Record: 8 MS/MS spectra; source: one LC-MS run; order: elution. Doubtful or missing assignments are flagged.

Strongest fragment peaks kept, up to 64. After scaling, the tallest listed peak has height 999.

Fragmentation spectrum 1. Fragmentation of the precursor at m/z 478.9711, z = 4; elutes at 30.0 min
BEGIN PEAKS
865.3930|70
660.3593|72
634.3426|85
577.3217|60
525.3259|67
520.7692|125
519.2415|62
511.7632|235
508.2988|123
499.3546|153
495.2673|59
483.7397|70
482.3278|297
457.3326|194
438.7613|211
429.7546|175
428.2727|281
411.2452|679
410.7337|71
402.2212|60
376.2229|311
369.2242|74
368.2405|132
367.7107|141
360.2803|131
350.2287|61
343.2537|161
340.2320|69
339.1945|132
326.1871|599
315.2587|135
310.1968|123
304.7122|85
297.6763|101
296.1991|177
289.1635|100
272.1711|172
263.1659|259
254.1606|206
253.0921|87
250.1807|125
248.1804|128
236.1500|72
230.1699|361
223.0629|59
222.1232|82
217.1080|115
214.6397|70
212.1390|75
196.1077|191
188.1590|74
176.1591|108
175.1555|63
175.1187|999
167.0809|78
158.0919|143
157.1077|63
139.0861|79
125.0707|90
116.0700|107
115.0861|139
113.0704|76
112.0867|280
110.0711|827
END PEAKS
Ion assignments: y1 +R (175.1187) | y3 +PR (428.2727) | y3 2+ (214.6397) | y4 +P (525.3259) | y4 2+ (263.1659) | b1 +[TMT6plex]-I (343.2537) | b2 +R (499.3546) | b2 2+ (250.1807) | b4 2+ +HD (376.2229) | y1-H2O (157.1077) | y1-NH3 (158.0919) | y3-NH3 (411.2452) | y4-NH3 (508.2988) | y5-H3PO4 2+ (297.6763) | b2-NH3 (482.3278) | b3-NH3 2+ (310.1968) | b4-NH3 2+ (367.7107) | b5-H3PO4 2+ (410.7337) | b7-H3PO4 2+ (511.7632) | a1 (315.2587) | int HD (253.0921) | int PR (254.1606) | imm. H (110.0711) | imm. R-NH3 (112.0867) | tag ion (230.1699)
Likeliest peptide: [TMT6plex]-IRHDS[Phospho]SDTS[Phospho]PPRR (fair); alternatively [TMT6plex]-IRHDSSDT[Phospho]S[Phospho]PPRR (speculative); alternatively [TMT6plex]-IRHDSS[Phospho]DTS[Phospho]PPRR (speculative)
Positional isomers that this scan does not fully resolve.
Protein's organism: Homo sapiens

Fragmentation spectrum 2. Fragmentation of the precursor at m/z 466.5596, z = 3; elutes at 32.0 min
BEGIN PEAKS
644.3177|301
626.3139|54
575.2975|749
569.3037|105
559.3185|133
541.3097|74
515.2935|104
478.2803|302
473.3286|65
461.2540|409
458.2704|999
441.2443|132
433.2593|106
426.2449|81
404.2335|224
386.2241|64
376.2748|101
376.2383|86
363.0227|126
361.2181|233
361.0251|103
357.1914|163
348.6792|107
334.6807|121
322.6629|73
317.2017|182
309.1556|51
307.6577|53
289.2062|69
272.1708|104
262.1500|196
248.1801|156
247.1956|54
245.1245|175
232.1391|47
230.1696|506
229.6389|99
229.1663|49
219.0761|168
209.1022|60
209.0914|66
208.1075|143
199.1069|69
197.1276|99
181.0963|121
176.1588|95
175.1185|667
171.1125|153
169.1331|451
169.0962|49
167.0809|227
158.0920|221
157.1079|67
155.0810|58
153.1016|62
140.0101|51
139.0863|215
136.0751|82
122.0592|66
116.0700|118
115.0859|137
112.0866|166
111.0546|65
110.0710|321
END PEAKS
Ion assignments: y1 +R (175.1185) | y2 +S (262.1500) | y3 +V (361.2181) | y4 +P (458.2704) | y4 2+ (229.6389) | y5 +T (559.3185) | b1 +[TMT6plex]-S (317.2017) | b2 +S (404.2335) | b3 +G (461.2540) | b4 +N (575.2975) | y1-H2O (157.1079) | y1-NH3 (158.0920) | y2-NH3 (245.1245) | y4-NH3 (441.2443) | y5-H2O (541.3097) | b2-H2O (386.2241) | b5-H3PO4 (644.3177) | a1 (289.2062) | a2 (376.2383) | a3 (433.2593) | int PV-CO (169.1331) | int PT-CO (171.1125) | int PT-H2O (181.0963) | int PV (197.1276) | int PT (199.1069) | imm. R-NH3 (112.0866) | tag ion (230.1696)
Likeliest peptide: [TMT6plex]-SSGNS[Phospho]PTPVSR (good)
Molecular formula: C51[13C]4H94N16[15N]O23P
Theoretical neutral mass: 1396.6551 Da
Bond coverage: 9 of 10
Protein's organism: Homo sapiens
Stretches of unproven order: S5-P6

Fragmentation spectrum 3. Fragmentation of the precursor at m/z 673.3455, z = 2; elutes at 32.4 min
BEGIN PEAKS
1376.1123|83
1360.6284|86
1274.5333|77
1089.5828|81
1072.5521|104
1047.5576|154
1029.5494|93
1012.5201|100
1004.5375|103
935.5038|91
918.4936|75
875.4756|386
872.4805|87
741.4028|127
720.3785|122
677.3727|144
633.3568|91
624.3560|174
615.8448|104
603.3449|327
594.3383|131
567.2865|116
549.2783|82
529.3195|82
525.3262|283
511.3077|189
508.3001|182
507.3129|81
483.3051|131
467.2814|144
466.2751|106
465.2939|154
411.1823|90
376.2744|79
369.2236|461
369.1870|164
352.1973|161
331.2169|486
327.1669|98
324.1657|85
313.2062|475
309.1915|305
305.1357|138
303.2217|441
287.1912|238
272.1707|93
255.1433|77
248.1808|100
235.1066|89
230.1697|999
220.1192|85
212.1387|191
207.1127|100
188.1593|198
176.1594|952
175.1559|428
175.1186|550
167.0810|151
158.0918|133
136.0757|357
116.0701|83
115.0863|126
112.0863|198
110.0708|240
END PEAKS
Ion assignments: y1 +R (175.1186) | y2 +P (272.1707) | y3 +P (369.2236) | y4 +R (525.3262) | y8 (935.5038) | b1 +[TMT6plex]-T[Phospho] (411.1823) | y1-NH3 (158.0918) | y2-NH3 (255.1433) | y3-NH3 (352.1973) | y4-H2O (507.3129) | y4-NH3 (508.3001) | y6-NH3 (720.3785) | b3-H3PO4 (511.3077) | precursor-H3PO4 2+ (624.3560) | int PDR (369.1870) | int PTPDR (567.2865) | imm. R-NH3 (112.0863) | tag ion (230.1697)
Likeliest peptide: [TMT6plex]-T[Phospho]PTPDRPPR (good); alternatively [TMT6plex]-TPT[Phospho]PDRPPR (speculative)
Positional isomers that this scan does not fully resolve.
Molecular formula: C52[13C]4H94N16[15N]O19P
Theoretical neutral mass: 1344.6754 Da
Bond coverage: 5 of 8
Protein's organism: Homo sapiens
Stretches of unproven order: P2-D5

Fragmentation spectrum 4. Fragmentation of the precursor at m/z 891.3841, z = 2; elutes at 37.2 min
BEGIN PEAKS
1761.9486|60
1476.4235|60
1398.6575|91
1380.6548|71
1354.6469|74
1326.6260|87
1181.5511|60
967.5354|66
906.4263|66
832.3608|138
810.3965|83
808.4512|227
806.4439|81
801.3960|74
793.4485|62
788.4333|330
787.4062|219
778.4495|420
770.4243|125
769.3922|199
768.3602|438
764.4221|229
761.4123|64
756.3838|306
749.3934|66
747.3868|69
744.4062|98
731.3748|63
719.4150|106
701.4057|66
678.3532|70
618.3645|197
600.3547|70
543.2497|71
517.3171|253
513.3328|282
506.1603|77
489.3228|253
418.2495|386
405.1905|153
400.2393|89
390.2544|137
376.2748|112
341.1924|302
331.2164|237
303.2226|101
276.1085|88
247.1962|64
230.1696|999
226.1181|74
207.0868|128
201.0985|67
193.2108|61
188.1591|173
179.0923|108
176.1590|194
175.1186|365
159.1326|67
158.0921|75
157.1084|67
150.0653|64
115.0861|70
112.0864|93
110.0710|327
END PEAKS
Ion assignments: y1 +R (175.1186) | b1 +[TMT6plex]-T (331.2164) | b2 +S (418.2495) | b3 +V (517.3171) | b4 +T (618.3645) | b5 +T (719.4150) | b6 +S (806.4439) | y1-H2O (157.1084) | y1-NH3 (158.0921) | y3-CH4SO (405.1905) | b2-H2O (400.2393) | b4-H2O (600.3547) | b5-H2O (701.4057) | b6-H2O (788.4333) | a1 (303.2226) | a2 (390.2544) | a3 (489.3228) | a6 (778.4495) | imm. R-NH3 (112.0864) | tag ion (230.1696)
Likeliest peptide: [TMT6plex]-TSVTTSPQS[Phospho]DM[Oxidation]M[Oxidation]R (fair); alternatively [TMT6plex]-TSVTTS[Phospho]PQSDM[Oxidation]M[Oxidation]R (speculative)
Positional isomers that this scan does not fully resolve.
Protein's organism: Homo sapiens

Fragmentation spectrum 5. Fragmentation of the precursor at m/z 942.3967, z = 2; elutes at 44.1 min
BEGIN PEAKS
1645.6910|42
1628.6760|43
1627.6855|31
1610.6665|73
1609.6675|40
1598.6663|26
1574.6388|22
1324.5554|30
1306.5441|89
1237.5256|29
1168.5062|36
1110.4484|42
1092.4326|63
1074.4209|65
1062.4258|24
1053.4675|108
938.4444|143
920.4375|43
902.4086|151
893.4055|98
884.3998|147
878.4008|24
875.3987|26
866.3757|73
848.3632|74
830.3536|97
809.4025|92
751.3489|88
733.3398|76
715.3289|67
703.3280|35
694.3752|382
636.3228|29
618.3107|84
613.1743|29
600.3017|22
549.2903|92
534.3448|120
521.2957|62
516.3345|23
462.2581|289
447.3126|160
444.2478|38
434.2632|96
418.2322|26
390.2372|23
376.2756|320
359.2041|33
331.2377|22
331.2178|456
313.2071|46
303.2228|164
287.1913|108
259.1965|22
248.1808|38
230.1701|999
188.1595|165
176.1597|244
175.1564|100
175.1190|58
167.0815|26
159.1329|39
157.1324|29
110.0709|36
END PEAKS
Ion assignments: y1 +K[TMT6plex] (376.2756) | y2 +A (447.3126) | y3 +S (534.3448) | y4 +C[Carbamidomethyl] (694.3752) | y5 +D (809.4025) | y6 +E (938.4444) | y7 +D (1053.4675) | y8 +D (1168.5062) | b1 +[TMT6plex]-T (331.2178) | b2 +M (462.2581) | b3 +S (549.2903) | y3-H2O (516.3345) | y6-H2O (920.4375) | y9-H3PO4 (1237.5256) | y10-H3PO4 (1324.5554) | b2-H2O (444.2478) | b4-H3PO4 (618.3107) | b5-H3PO4 (733.3398) | b6-H3PO4 (848.3632) | b8-H3PO4 (1092.4326) | a1 (303.2228) | a2 (434.2632) | a3 (521.2957) | precursor-H3PO4 2+ (893.4055) | tag ion (230.1701)
Likeliest peptide: [TMT6plex]-TMSS[Phospho]DDEDC[Carbamidomethyl]SAK[TMT6plex] (firm)
Molecular formula: C65[13C]8H121N16[15N]2O33PS2
Theoretical neutral mass: 1882.7732 Da
Bond coverage: 11 of 11
Protein's organism: Homo sapiens
Stretches of unproven order: none

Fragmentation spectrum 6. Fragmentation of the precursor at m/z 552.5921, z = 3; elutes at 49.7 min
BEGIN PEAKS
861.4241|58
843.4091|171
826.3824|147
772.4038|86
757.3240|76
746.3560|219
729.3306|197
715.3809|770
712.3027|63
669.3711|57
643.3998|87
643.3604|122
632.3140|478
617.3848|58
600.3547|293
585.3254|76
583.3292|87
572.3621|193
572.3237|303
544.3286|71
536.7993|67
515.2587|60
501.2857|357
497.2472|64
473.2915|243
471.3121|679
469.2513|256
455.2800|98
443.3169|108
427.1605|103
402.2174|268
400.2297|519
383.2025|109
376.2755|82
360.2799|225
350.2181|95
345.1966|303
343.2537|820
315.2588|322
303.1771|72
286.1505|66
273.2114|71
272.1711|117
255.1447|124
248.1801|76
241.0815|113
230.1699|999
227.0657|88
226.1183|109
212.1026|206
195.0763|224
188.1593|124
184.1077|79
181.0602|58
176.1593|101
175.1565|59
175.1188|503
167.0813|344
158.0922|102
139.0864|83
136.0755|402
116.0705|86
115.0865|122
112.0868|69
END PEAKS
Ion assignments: y1 +R (175.1188) | y2 +Q (303.1771) | y3 +P (400.2297) | b1 +[TMT6plex]-L (343.2537) | b2 +Q (471.3121) | b3 +E (600.3547) | b4 +D (715.3809) | y1-NH3 (158.0922) | y2-NH3 (286.1505) | y3-NH3 (383.2025) | y4-H3PO4 (469.2513) | y5-H3PO4 (632.3140) | y6-H3PO4 (746.3560) | y7-H3PO4 (843.4091) | b3-NH3 (583.3292) | a1 (315.2588) | a2 (443.3169) | a3 (572.3621) | int PN-CO (184.1077) | int PN (212.1026) | int PQ (226.1183) | imm. R-NH3 (112.0868) | imm. Y (136.0755) | tag ion (230.1699)
Likeliest peptide: [TMT6plex]-LQEDPNYS[Phospho]PQR (firm)
Molecular formula: C65[13C]4H108N18[15N]O26P
Theoretical neutral mass: 1654.7555 Da
Bond coverage: 7 of 10
Protein's organism: Homo sapiens
Stretches of unproven order: P5-S8

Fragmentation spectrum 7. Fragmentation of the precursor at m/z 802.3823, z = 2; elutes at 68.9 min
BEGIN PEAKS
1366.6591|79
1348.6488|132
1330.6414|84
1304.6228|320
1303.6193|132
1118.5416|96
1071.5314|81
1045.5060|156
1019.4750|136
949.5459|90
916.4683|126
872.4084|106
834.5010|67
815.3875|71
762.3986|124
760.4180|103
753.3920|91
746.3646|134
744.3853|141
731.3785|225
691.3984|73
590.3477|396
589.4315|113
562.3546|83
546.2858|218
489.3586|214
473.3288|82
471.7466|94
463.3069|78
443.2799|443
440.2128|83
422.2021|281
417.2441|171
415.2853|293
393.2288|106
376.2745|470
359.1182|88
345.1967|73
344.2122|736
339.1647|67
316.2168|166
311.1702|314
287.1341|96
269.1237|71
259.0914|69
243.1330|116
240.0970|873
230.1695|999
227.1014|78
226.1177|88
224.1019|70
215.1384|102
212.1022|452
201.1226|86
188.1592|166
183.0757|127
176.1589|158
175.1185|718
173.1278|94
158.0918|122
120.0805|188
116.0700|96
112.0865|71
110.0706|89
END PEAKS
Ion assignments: y1 +R (175.1185) | y3 +LE (417.2441) | y4 +E (546.2858) | y6 +AE (746.3646) | b1 +[TMT6plex]-N (344.2122) | b2 +V (443.2799) | b3 +F (590.3477) | b4 +T (691.3984) | y1-NH3 (158.0918) | y2-NH3 (287.1341) | y7-H3PO4 (815.3875) | b5-H3PO4 (760.4180) | a1 (316.2168) | a2 (415.2853) | a3 (562.3546) | precursor-H3PO4 2+ (753.3920) | imm. R-NH3 (112.0865) | imm. F (120.0805) | tag ion (230.1695)
Likeliest peptide: [TMT6plex]-NVFTS[Phospho]AEELER (firm)
Molecular formula: C63[13C]4H108N16[15N]O26P
Theoretical neutral mass: 1602.7494 Da
Bond coverage: 8 of 10
Stretches of unproven order: A6-E7, L9-E10

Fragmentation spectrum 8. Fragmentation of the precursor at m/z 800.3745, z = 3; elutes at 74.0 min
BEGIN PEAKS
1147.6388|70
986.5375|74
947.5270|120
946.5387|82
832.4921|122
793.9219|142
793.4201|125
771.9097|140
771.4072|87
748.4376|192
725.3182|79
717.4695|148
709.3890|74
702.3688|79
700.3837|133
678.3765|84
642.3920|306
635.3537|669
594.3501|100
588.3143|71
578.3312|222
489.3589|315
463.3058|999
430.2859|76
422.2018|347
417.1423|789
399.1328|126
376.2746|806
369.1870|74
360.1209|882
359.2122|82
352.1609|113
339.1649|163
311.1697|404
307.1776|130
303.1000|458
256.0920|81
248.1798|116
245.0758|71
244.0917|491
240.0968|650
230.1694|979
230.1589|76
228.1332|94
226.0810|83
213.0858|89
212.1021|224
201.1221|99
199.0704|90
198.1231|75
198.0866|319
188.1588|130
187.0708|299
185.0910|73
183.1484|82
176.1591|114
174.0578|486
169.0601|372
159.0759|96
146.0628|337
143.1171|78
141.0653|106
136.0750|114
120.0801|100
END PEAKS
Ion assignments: y1 +K[TMT6plex] (376.2746) | y2 +S (463.3058) | y3 +D (578.3312) | y4 +G (635.3537) | y5 +L (748.4376) | b1 +[Acetyl]-M (174.0578) | b2 +E (303.1000) | b3 +G (360.1209) | b4 +G (417.1423) | y9-H3PO4 2+ (594.3501) | y11-H3PO4 2+ (700.3837) | y13-H3PO4 2+ (793.4201) | b4-H2O (399.1328) | a1 (146.0628) | int EG-CO (159.0759) | int EG-H2O (169.0601) | int PD-CO (185.0910) | int EG (187.0708) | int PD (213.0858) | int EGG-H2O (226.0810) | int GGL (228.1332) | int EGG (244.0917) | int PDR (369.1870) | tag ion (230.1694) | y13-H3PO4 2+ iso1 (793.9219)
Likeliest peptide: [Acetyl]-MEGGLADGEPDRTS[Phospho]LLGDSK[TMT6plex] (tentative); alternatively [Acetyl]-MEGGLADGEPDRT[Phospho]SLLGDSK[TMT6plex] (tentative)
Positional isomers that this scan does not fully resolve.
Protein's organism: Homo sapiens

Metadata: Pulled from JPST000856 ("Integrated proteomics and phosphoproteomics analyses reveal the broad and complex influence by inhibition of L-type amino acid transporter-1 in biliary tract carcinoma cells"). Taxonomy: Homo sapiens. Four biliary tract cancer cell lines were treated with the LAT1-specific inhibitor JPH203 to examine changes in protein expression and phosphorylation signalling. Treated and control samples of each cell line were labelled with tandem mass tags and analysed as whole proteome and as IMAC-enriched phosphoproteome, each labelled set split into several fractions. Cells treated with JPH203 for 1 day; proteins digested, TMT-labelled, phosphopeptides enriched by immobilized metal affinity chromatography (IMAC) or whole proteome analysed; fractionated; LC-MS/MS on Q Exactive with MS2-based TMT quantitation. Conditions of this sample: strain: KKU-100; material: biliary tract cancer cells; extract: IMAC phosphopeptide enrichment. Proteins were proteolysed with trypsin. What were the spectra measured on? Q Exactive.